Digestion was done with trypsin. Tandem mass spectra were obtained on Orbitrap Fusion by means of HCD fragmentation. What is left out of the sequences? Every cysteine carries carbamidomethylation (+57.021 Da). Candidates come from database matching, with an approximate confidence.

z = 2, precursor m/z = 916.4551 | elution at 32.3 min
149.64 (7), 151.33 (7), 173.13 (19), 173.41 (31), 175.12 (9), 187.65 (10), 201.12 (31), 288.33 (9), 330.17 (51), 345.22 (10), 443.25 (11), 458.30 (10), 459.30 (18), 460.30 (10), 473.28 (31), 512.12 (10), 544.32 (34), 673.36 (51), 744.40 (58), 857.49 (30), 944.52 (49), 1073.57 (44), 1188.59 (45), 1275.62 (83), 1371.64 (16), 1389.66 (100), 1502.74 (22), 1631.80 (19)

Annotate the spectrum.
175.12 y1 +R, 345.22 y3 +VA, 473.28 y5 +GA, 544.32 y6 +A, 673.36 y7 +E, 744.40 y8 +A, 857.49 y9 +L, 944.52 y10 +S, 1073.57 y11 +E, 1188.59 y12 +D, 1275.62 y13 +S, 1389.66 y14 +N, 1502.74 y15 +L, 1631.80 y16 +E, 201.12 b2 +SI, 330.17 b3 +E, 443.25 b4 +L, 1371.64 y14-H2O, 173.13 a2

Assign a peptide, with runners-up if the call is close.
{"SIELNSDESLAEAGAVAR": "99%"}